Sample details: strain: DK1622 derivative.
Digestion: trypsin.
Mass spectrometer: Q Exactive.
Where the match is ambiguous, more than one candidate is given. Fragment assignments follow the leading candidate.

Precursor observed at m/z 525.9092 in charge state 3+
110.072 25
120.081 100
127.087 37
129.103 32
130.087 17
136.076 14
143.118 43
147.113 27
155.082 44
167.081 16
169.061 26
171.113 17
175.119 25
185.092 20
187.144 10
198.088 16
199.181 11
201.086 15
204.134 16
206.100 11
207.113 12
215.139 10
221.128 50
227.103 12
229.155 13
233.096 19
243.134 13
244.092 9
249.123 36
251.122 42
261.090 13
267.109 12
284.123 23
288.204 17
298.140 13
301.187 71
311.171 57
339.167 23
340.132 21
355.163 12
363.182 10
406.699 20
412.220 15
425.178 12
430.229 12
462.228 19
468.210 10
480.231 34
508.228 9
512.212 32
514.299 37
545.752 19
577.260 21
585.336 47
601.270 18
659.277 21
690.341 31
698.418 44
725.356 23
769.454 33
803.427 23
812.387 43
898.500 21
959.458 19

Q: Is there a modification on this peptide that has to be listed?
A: No modifications to list.

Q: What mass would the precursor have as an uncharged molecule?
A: 1574.706 Da, obtained as 3 × (m/z − 1.00728).

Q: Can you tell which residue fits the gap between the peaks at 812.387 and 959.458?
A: The gap amounts to 147.071; the matching residue is phenylalanine (F) at residue mass 147.068.

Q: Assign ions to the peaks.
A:
  147.113 y1 +K
  204.134 y2 +G
  301.187 y3 +P
  430.229 y4 +E
  725.356 y7 +SAH
  363.182 y7++
  812.387 y8 +S
  406.699 y8++
  959.458 y9 +F
  480.231 y9++
  545.752 y10++ +M
  244.092 b3 +EGG
  129.103 y1-H2O
  130.087 y1-NH3
  412.220 y4-H2O
  601.270 y11-H2O++
  169.061 b2-H2O
  339.167 b4-H2O
  468.210 b5-H2O
  284.123 int EPG
  425.178 int SAHE
  110.072 immonium H
  120.081 immonium F

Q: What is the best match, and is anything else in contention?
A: EGGLEMFSSAHEPGK - confident, 99%

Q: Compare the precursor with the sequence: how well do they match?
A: Error in ppm: +1.4 (calculated m/z 525.9084).

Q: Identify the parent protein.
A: Uncharacterized protein (MXAN_0910, Q1DDV2), residues 70 to 84.

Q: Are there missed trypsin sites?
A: None present.